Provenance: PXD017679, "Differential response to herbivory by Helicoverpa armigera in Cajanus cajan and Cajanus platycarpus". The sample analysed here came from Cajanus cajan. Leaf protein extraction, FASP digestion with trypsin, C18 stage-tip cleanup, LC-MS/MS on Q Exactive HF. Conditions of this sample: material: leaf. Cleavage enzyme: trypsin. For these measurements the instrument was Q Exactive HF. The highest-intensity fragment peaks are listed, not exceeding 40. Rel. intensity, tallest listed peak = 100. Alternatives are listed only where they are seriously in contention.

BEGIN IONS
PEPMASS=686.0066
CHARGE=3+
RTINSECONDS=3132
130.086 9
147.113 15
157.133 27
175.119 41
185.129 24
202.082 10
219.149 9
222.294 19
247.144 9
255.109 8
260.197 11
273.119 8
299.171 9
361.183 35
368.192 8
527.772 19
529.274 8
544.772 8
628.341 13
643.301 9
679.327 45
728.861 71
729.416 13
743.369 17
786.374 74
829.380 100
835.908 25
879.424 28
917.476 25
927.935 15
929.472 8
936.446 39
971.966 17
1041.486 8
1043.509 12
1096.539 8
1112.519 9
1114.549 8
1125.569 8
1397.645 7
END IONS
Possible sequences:
* LANSVDVGSLRDPQQDADR (99%)
Mods: none | Elemental formula: C83H138N28O33 | Precursor error: -0.1 ppm | Bond coverage: 10 of 18 | Organism: Cajanus cajan | Neutral mass: 2054.998 Da
Fragment assignments:
m/z 175.119: y1 +R
m/z 361.183: y3 +AD
m/z 829.380: y7
m/z 679.327: y12++
m/z 728.861: y13++ +V
m/z 786.374: y14++ +D
m/z 835.908: y15++ +V
m/z 879.424: y16++ +S
m/z 936.446: y17++ +N
m/z 971.966: y18++ +A
m/z 185.129: b2 +LA
m/z 299.171: b3 +N
m/z 273.119: y2-NH3
m/z 927.935: y17-NH3++
m/z 368.192: b4-H2O
m/z 157.133: a2
m/z 202.082: int(NS)